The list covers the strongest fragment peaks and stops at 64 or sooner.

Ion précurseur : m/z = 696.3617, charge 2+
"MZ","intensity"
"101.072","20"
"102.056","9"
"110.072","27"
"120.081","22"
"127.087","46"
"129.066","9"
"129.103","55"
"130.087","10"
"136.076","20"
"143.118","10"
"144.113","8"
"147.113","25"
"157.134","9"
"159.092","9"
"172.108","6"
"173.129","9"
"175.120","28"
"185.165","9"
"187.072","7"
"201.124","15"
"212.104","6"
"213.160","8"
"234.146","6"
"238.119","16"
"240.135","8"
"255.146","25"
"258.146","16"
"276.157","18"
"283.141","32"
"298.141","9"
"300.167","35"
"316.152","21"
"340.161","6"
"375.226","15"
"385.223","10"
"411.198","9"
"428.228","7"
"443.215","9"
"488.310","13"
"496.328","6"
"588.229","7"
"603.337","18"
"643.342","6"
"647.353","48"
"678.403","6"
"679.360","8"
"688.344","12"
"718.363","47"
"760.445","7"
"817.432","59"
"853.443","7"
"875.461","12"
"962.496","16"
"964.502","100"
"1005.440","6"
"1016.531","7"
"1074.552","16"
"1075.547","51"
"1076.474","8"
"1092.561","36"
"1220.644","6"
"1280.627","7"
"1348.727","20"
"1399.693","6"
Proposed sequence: AGK(carb)QFVDDLVEK (confidence 90%)
Monoisotopic mass: 1390.7092 Da
Order not shown by the fragments: A1-G2
Fragment matches: a2+ at 101.07, E immonium at 102.06, F immonium at 120.08, b2+ at 129.07, y1-H2O+ at 129.10, y1-NH3+ at 130.09, y1+ at 147.11, internal-LV-CO at 185.17, internal-LV at 213.16, y2-H2O+ at 258.15, y2+ at 276.16, b3-NH3+ at 283.14, b3+ at 300.17, y3+ at 375.23, b4-NH3+ at 411.20, b4+ at 428.23, internal-VDDL at 443.22, y4+ at 488.31, y5+ at 603.34, y6+ at 718.36, y7+ at 817.43, y8+ at 964.50, y9-H2O+ at 1074.55, y9+ at 1092.56

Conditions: The sample was taken from Enterobacter cloacae. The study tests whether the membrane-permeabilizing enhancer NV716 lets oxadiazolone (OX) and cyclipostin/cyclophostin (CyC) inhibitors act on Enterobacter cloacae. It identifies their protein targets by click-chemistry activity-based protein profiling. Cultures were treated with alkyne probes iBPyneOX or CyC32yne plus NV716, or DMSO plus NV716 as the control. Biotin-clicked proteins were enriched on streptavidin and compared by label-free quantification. Sample details: strain: ATCC 23355; material: cell lysate; extract: streptavidin enrichment of click-labelled proteins. Digestion of the proteins employed trypsin. Which instrument? Q Exactive Plus. The software merged each recognised isotope cluster into one peak at charge 1.